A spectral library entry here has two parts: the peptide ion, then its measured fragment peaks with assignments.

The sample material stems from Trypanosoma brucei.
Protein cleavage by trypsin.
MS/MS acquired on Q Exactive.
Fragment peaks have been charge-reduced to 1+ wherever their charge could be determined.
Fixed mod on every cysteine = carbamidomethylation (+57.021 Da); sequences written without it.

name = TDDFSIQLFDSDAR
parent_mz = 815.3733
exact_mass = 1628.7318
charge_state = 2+
M/Z;Abund [%];Ion
120.081;35;immonium F
129.103;21;
130.065;12;
130.086;13;
136.076;49;
147.113;16;
159.092;16;
175.119;10;y1
210.025;12;
215.103;21;
217.081;16;b2
246.156;41;y2
279.098;13;
300.191;11;
310.175;12;
328.187;48;
332.108;43;b3
355.071;15;
399.224;32;
448.216;14;y4
528.268;26;
547.282;9;
563.243;13;y5
710.312;30;y6
823.391;45;y7
847.444;18;
859.450;16;
934.424;18;y8-NH3
951.455;55;y8
987.515;19;
1064.537;25;y9
1100.609;16;
1101.594;10;
1151.576;25;y10
1152.558;13;
1229.658;18;
1230.637;14;
1300.684;13;
1301.669;17;
1627.864;100;
Probability correct: 99%